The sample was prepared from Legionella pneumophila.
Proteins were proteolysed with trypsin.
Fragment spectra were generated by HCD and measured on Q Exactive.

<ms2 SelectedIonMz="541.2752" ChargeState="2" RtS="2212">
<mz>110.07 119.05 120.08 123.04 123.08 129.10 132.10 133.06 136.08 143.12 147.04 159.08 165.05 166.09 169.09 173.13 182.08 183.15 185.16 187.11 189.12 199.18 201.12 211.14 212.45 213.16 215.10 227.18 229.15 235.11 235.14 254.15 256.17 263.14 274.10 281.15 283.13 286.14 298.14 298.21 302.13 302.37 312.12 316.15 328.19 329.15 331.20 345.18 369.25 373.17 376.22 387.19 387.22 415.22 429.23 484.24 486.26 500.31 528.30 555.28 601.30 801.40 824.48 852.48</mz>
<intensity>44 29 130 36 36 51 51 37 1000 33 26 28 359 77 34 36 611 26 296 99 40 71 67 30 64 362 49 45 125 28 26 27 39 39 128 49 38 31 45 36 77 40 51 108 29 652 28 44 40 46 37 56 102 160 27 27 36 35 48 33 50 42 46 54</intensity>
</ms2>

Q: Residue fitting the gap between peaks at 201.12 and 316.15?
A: Observed 115.03, residue mass 115.03, matched to aspartate (D).

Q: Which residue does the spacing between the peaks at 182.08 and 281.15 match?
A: A difference of 99.07 is observed; it matches valine (V), residue mass 99.07.

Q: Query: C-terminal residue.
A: Y (tyrosine).

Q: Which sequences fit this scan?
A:
1. LSDVLSADVY (0.99)

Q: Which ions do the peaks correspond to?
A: 136.08: immonium Y, 173.13: a2, 182.08: y1, 201.12: b2, 263.14: y2-H2O, 274.10: int. SAD, 281.15: y2, 286.14: int. ADV, 298.14: b3-H2O, 302.13: int. SDV, 316.15: b3, 328.19: int. DVL, 373.17: int. SADV, 387.19: int. LSAD, 387.22: a4, 415.22: b4, 500.31: a5, 528.30: b5, 801.40: b8

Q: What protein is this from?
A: DNA translocase FtsK (JBJ86_14875, A0A129WBF9), residues 408 to 417 (other genes whose proteins hold it: 4).

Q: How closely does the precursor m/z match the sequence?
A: A theoretical m/z of 541.2742 puts the error at +1.8 ppm.

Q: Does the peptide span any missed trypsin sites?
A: There are none.

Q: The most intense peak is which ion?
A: m/z 136.08 is due to immonium Y, that is, the immonium ion of tyrosine.